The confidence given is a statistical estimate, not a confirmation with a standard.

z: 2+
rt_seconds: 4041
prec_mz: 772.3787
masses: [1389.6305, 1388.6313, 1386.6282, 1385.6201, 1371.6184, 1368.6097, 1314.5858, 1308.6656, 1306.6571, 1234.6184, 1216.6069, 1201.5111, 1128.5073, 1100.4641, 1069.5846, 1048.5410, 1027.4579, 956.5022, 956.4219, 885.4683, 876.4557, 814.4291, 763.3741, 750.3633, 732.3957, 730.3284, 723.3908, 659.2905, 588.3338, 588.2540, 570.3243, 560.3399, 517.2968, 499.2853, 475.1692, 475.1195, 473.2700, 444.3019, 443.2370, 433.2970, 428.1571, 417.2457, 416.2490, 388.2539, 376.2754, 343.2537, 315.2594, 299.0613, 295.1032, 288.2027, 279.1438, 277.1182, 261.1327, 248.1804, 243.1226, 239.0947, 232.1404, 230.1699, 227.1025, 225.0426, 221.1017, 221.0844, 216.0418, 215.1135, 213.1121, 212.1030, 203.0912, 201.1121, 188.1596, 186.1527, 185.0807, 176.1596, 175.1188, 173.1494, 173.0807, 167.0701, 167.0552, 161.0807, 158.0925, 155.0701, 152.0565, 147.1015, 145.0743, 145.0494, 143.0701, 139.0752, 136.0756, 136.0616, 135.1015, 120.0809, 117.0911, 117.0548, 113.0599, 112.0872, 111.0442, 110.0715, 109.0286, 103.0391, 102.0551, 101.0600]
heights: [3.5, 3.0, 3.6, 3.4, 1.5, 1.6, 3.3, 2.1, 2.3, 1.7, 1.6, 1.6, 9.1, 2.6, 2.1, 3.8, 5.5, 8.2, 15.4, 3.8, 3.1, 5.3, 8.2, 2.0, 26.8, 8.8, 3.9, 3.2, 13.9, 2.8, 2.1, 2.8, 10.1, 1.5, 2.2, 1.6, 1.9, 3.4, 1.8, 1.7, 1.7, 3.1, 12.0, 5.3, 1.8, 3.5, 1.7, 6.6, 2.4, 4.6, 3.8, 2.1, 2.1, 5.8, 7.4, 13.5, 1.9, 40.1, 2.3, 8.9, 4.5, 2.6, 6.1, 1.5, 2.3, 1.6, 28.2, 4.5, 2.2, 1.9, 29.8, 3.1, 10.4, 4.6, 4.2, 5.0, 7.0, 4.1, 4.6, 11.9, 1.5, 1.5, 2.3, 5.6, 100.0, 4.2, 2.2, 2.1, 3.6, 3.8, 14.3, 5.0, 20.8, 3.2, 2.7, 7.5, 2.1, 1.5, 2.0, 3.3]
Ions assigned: y1+ +R (175.12), y2+ +G (232.14), y3+ +Y(+79.97) (475.17), y4+ +L (588.25), y5+ +A (659.29), y6+ +A (730.33), y8+ +PE (956.42), y9+ +A (1027.46), y10+ +T (1128.51), b1+ +(+229.16)-W (416.25), b2+ +T (517.30), b3+ +A (588.33), b5+ +PE (814.43), b6+ +A (885.47), b7+ +A (956.50), b8+ +L (1069.58), y1-NH3+ (158.09), y2-NH3+ (215.11), b2-H2O+ (499.29), b3-H2O+ (570.32), a1+ (388.25), a3+ (560.34), precursor-H3PO4++ (723.39), precursor-H2O++ (763.37), int ALY(+79.97) (428.16), immonium E (102.06), immonium R-NH3 (112.09), immonium Y (136.08), immonium Y(ph) (216.04), tag ion (230.17)
Match: (+229.16)-WTAPEAALY(+79.97)GR
Probability: 0.99
Error: -0.4 ppm
Bonds covered: 9 of 10
Observed mass: 1542.743 Da
Residues whose order the peaks leave open: P4-E5

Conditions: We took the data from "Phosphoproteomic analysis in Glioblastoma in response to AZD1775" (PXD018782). Sample species: Homo sapiens. Conditions of this sample: strain: patient-derived xenograft line GBM84; material: glioblastoma xenograft tumour tissue; health: glioblastoma; method: TMT10plex labelling. Digest: trypsin. Fragmented by HCD.